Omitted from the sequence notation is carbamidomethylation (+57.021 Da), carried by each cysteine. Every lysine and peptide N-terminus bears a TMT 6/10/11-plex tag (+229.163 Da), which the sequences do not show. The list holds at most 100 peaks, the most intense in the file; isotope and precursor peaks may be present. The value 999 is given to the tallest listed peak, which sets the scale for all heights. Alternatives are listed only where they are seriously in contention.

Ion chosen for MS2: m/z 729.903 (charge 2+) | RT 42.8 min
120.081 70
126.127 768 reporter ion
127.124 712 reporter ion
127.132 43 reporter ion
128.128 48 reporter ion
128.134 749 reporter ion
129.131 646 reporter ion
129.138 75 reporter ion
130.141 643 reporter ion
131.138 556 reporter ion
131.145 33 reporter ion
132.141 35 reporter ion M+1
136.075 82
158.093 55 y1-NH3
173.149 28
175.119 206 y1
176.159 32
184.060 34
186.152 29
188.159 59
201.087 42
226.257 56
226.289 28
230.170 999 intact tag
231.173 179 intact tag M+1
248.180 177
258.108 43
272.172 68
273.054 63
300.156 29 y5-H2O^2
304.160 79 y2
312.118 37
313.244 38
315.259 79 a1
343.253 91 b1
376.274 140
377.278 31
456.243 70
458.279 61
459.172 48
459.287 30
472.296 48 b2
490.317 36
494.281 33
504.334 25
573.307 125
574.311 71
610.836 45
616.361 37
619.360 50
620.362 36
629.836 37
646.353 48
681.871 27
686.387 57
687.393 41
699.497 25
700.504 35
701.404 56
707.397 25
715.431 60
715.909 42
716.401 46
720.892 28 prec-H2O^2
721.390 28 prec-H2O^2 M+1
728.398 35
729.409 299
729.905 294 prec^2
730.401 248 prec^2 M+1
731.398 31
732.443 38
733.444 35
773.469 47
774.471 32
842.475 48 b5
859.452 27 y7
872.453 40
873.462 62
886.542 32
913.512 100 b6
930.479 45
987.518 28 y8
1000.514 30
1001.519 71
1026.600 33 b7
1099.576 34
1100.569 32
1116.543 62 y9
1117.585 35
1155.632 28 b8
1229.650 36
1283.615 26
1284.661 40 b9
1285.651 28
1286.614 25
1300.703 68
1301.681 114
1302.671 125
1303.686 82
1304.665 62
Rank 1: LEQELALEER
Certainty: 99%
Not ruled out: none
Mods: only the fixed ones
Formula: C60[13C]4H108N15[15N]O22
Monoisotopic mass: 1457.7929 Da
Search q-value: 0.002
Protein match: SWI/SNF-related matrix-associated actin-dependent regulator of chromatin subfamily E member 1-related (HMG20B, Q9P0W2)
Residues: 234-243
Organism: Homo sapiens

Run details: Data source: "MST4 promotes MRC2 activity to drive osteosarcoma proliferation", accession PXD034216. Origin (species): Homo sapiens. Sample conditions: strain: SaOS-2; material: osteosarcoma cells; tmt mix: MST4 overexpression and empty vector control, three replicates each. Digested with trypsin. Fragmentation: HCD; instrument: Orbitrap Fusion.